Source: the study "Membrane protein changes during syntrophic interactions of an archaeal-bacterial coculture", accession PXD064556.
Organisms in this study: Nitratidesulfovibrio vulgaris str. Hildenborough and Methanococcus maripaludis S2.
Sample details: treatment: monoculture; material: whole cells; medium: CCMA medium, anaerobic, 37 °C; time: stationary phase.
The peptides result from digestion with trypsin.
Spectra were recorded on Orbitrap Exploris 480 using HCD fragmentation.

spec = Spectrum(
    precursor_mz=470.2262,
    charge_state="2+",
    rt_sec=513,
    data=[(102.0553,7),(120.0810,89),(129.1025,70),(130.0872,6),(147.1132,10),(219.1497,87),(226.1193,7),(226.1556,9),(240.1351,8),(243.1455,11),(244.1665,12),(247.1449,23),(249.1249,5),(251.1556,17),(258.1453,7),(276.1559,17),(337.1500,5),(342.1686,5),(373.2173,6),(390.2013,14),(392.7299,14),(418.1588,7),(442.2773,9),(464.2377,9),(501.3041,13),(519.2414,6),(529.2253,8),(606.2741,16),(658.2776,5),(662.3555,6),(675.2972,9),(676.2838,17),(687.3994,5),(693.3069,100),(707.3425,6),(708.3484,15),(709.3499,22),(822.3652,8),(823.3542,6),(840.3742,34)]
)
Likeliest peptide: VFSSENKE (confidence 99%)
PTMs: none
Molecular formula: C40H62N10O16
Calculated mass: 938.4345 Da
Taxon: Methanococcus maripaludis
Measured neutral mass: 938.438 Da
Residues the ladder does not order: K7-E8
Fragment assignments:
| m/z | ion |
|---|---|
| 102.0553 | imm E |
| 120.0810 | imm F |
| 219.1497 | a2 |
| 243.1455 | int. NK |
| 247.1449 | b2 |
| 258.1453 | y2-H2O |
| 276.1559 | y2 |
| 390.2013 | y3 |
| 418.1588 | int. SSEN |
| 519.2414 | y4 |
| 606.2741 | y5 |
| 675.2972 | y6-H2O |
| 676.2838 | y6-NH3 |
| 693.3069 | y6 |
| 822.3652 | y7-H2O |
| 823.3542 | y7-NH3 |
| 840.3742 | y7 |